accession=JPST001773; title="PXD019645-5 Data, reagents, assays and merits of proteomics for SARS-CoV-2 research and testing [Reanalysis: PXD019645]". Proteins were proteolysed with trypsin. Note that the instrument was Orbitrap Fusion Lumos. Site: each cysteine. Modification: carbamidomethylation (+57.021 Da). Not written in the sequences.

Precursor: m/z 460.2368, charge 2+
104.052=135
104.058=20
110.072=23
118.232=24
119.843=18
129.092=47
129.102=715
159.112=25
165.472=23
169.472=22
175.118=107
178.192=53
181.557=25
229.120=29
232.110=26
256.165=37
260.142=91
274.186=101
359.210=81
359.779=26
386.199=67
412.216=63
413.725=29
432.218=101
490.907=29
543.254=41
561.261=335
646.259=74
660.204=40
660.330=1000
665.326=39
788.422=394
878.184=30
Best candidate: MKVEQER
Conf.: secure, 99%
Modified residues: none
Elemental formula: C37H66N12O13S
Calculated mass: 918.4593 Da
Share of listed intensity explained: 62%
Bond coverage: 5 of 6
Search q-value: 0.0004
What each peak is: 104.052 -> imm M | 175.118 -> y1 | 229.120 -> int VE | 260.142 -> b2 | 359.210 -> b3 | 386.199 -> y6-NH3²⁺ | 432.218 -> y3 | 543.254 -> y4-H2O | 561.261 -> y4 | 660.330 -> y5 | 788.422 -> y6